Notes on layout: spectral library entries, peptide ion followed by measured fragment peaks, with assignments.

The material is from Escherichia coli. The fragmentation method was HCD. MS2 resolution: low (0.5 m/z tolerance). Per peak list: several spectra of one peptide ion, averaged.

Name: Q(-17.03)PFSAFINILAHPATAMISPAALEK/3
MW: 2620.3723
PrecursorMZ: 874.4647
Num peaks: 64
207.16 21
209.06 32 b2
211.11 16
217.17 40
228.10 20
288.12 21
313.16 14
324.28 18
328.23 21 a3
341.24 23
356.25 13 b3
375.26 18
409.34 14
425.24 98 b4-H2O
426.22 27
438.20 16
443.21 34 b4
455.13 13
460.26 26 y4
496.24 61 b5-H2O
497.19 23
498.32 13
500.36 13
502.38 17
509.29 19
514.28 33 b5
515.23 19
530.55 16
591.45 16
593.71 18
628.38 36 y6
629.43 25
634.39 13
650.43 19 y13²⁺
661.29 33 b6
706.47 41
710.40 16
715.44 45 y7
716.36 15 y7 M+1
718.69 19
719.37 14 y14²⁺
809.42 20
810.78 22
811.48 15
828.48 18 y8
876.49 14
924.62 32 y18²⁺
925.53 21
959.55 13 y9
980.86 39 y19²⁺
981.75 42
987.02 16
1054.86 65 y20²⁺
1055.67 24
1090.59 31 y21²⁺
1133.85 30 y22²⁺
1180.58 24
1202.59 14 y12
1203.70 16
1299.68 100 y13
1300.67 87 y13 M+1
1301.72 38
1436.79 17 y14
1437.66 16 y14 M+1
Assignment confidence: 0.99

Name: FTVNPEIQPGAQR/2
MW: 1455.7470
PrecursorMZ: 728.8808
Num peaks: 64
200.29 5
212.05 3
214.14 3
221.19 9 a2
227.31 9
228.16 14
231.12 13 b2-H2O
249.13 15 b2
284.20 5
288.33 4
299.22 4
303.18 4 y2
327.25 7
330.21 13 b3-H2O
341.14 3
404.23 4
417.14 3
454.26 3
462.29 6 b4
465.31 3
466.43 4
468.20 3
483.38 3
498.54 22 y9²⁺
511.46 5
528.38 40 y5
529.35 8 y5 M+1
540.32 9
557.34 5
623.19 5
638.40 3 y6-H2O
639.41 5 y6-NH3
656.41 21 y6
657.61 5
678.31 6
700.14 3
706.27 15
707.03 22
755.48 4
769.50 19 y7
770.44 4 y7 M+1
776.48 14
815.42 7
853.52 6
854.49 4
875.52 8
880.42 6 y8-H2O
898.50 7 y8
899.41 6
986.58 3
995.60 100 y9
996.58 31 y9 M+1
997.56 4
1000.49 3
1001.77 4
1003.59 6
1015.61 8
1016.61 9
1109.60 29 y10
1110.58 10 y10 M+1
1128.71 4
1131.64 17
1208.73 8 y11
1209.64 5 y11 M+1
Assignment confidence: 0.99

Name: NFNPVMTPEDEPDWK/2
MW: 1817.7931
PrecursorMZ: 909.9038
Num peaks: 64
217.16 9
226.20 9
234.17 36 a2
245.13 27 b2-NH3
246.24 8
262.19 73 b2
263.14 8
294.13 9
311.20 20
313.20 10
328.17 14
333.17 32 y2
339.27 13
341.23 10
342.15 23
359.18 22 b3-NH3
376.19 28 b3
399.25 8
410.27 12
411.27 10
429.26 11
471.32 22
473.31 8 b4
511.36 19
527.34 19 y4-H2O
544.26 8 a5
545.35 75 y4
546.33 17 y4 M+1
555.40 9
572.31 17 b5
631.36 9
656.37 17 y5-H2O
674.36 20 y5
675.38 8
681.34 14
683.27 25
684.32 12
686.24 9 b6-NH3
730.44 11
787.40 8 b7-NH3
789.37 9 y6
900.66 8
901.74 9
943.35 8
1015.47 100 y8
1016.48 53 y8 M+1
1017.44 14
1072.59 14
1078.58 8
1090.58 11
1091.61 9
1115.65 11
1116.53 29 y9
1117.51 26
1179.59 10
1189.57 9
1195.77 8
1247.56 36 y10
1248.55 19 y10 M+1
1346.70 10 y11
1347.57 8 y11 M+1
1443.68 50 y12
1444.74 43 y12 M+1
1445.78 11
Assignment confidence: 0.99

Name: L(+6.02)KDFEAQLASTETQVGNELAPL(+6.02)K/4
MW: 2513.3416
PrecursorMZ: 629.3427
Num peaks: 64
201.12 17
211.21 12
213.11 13
231.14 12
243.13 14
282.16 24
296.18 12
300.21 16
314.13 26
341.45 15
349.76 31
359.30 12
363.31 86 y3 or b3
364.29 19
381.24 13
390.20 18
419.55 21
425.37 15
434.34 30 y4
441.20 12
442.20 15
459.25 13
476.17 16
482.45 15
496.35 18
499.24 12
502.33 19
514.27 12
516.33 15
547.37 21 y5
584.27 13
585.36 13
595.35 15
601.36 18
602.34 12
611.34 16 a5
612.35 24
613.35 14
621.38 16 b5-H2O
639.34 12 b5
676.48 16 y6
698.48 100
710.42 14 b6
711.39 12
764.54 12
790.49 18 y7
799.46 13
800.49 16
833.41 12
838.46 37 b7
839.43 16 b7 M+1
847.58 62 y8
848.59 33 y8 M+1
850.50 29
852.43 13
861.51 20
871.38 12
879.50 21
908.59 32
946.63 34 y9
947.57 19 y9 M+1
951.42 17
967.43 19
981.50 33
Assignment confidence: 0.99

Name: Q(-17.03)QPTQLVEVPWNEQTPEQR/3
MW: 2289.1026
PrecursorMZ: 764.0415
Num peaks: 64
129.14 27
136.10 26
171.02 35
174.99 28 y1
185.14 21
201.08 27
240.05 22 b2
244.19 27
256.12 20
265.18 36 y4²⁺
284.16 55
303.15 24 y2
309.20 53 a3
325.26 32
327.23 36
398.32 31
420.22 23 b4-H2O
440.25 28
515.41 22
529.24 72 y4
539.25 34
548.18 32
566.27 44 b5
604.02 20
609.35 20
630.33 52 y5
631.37 31
634.12 46
642.71 100 y10²⁺
643.52 51
644.71 22
668.41 29
679.38 82 b6
732.43 22
736.74 26
737.47 21
758.38 58 y6
767.56 57
772.17 51
774.52 34
778.45 43 b7
833.48 33
856.96 25
873.66 21
887.47 51 y7
888.41 20 y7 M+1
904.82 35
905.79 53
910.47 31
953.77 27
984.51 22 y8-NH3
1001.52 94 y8
1044.52 25
1060.98 38
1061.72 33
1146.61 22
1174.76 59
1175.58 27
1187.55 35 y9
1267.69 24
1284.62 65 y10
1285.59 29 y10 M+1
1287.80 22
1358.94 37
Assignment confidence: 0.99